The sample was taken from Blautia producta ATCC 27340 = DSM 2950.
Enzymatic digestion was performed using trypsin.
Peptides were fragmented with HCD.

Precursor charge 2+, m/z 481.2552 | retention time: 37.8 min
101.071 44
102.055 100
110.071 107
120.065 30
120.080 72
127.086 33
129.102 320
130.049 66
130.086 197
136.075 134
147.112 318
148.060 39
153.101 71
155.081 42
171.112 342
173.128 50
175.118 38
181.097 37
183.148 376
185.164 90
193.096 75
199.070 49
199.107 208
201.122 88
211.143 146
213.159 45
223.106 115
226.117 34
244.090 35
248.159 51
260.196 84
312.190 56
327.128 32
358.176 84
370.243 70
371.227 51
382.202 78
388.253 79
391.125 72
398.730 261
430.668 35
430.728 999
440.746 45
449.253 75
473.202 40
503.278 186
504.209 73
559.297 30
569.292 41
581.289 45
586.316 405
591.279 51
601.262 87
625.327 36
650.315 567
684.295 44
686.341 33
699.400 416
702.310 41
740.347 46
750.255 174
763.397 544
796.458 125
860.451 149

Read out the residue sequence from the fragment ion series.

The neutral mass is 960.496 Da for the 2+ precursor at m/z 481.2552.

y series | from C-terminus | start H2O + H+ (19.018):
y1 147.112: +128.094 = K
y2 260.196: +113.084 = L/I
y3 388.253: +128.057 = Q
y4 503.278: +115.025 = D
y5 650.315: +147.037 = M(+15.99)
y6 763.397: +113.082 = L/I
y7 860.451: +97.054 = P
The gap from the last y ion to the whole peptide (MH+) is 101.05, which corresponds to T

Reading the b ions from the N-terminus, with a proton (1.007) as the start:
b2 199.107: +198.100 = possibly P + T
b3 312.190: +113.083 = L/I
b? 702.310: +390.120 = an unassigned stretch
Remaining mass between the last b ion and MH+ - H2O: 241.18 = possibly K + L/I

The matched sequence, TPIM(+15.99)DQLK, has a theoretical mass of 960.495 Da. Note that the steps do not separate L from I.

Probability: 99%
Assigned peaks: 430.728 = y7^2, 650.315 = y5, 763.397 = y6, 699.400 = y6-CH4SO, 586.316 = y5-CH4SO, 183.148 = PI-CO internal, 171.112 = a2, 129.102 = y1-H2O, 147.112 = y1, 398.730 = y7-CH4SO^2, 199.107 = b2, 130.086 = y1-NH3, 503.278 = y4, 860.451 = y7, 211.143 = PI internal, 796.458 = y7-CH4SO, 601.262 = PIM(+15.99)DQ internal, 260.196 = y2, 358.176 = PIM(+15.99) internal, 388.253 = y3, 382.202 = y6^2, 449.253 = prec-CH4SO^2, 504.209 = IM(+15.99)DQ internal, 391.125 = M(+15.99)DQ internal, 370.243 = y3-H2O, 312.190 = b3, 371.227 = y3-NH3, 101.071 = immonium Q, 684.295 = b6-H2O, 702.310 = b6, 473.202 = PIM(+15.99)D internal, 181.097 = b2-H2O, 244.090 = DQ internal